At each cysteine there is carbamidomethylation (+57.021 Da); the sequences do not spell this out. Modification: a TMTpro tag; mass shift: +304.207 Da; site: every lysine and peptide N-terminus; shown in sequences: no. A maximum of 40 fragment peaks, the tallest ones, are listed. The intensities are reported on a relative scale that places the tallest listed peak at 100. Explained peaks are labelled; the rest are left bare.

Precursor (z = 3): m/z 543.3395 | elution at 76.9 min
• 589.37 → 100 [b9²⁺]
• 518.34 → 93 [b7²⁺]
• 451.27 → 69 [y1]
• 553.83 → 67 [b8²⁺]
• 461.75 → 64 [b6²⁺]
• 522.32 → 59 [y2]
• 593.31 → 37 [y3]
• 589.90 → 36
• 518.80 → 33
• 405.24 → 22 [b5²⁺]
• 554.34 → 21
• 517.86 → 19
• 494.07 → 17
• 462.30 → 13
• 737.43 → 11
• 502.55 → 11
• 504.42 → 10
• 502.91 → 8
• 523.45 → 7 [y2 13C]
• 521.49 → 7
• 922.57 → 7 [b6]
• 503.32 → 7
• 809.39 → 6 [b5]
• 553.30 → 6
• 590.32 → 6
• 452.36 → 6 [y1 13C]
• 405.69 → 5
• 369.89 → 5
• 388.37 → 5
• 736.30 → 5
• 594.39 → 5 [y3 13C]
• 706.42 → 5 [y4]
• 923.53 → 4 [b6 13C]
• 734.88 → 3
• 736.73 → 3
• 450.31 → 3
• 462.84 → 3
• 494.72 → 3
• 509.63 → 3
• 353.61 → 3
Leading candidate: SAQFALIAAK, 99%
Modifications: only the fixed ones | Elemental formula: C63[13C]14H128N14[15N]4O19 | Theoretical neutral mass: 1626.9954 Da | Error: +0.8 ppm | Intensity explained: 69% | Backbone bonds with an ion: 5 of 9 | Source protein: 3-oxoacyl-[acyl-carrier-protein] synthase 2 (KY5_2468, A0A291Q7I7)

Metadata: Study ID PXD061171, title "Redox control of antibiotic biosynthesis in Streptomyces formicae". organism=Streptomyces formicae. Sample conditions: material: whole-cell biomass; medium: SFM agar; time: 5 days growth. The proteins underwent trypsin digestion. Which instrument and fragmentation? Orbitrap Eclipse and CID. Fragment m/z values are accurate only to about 0.5.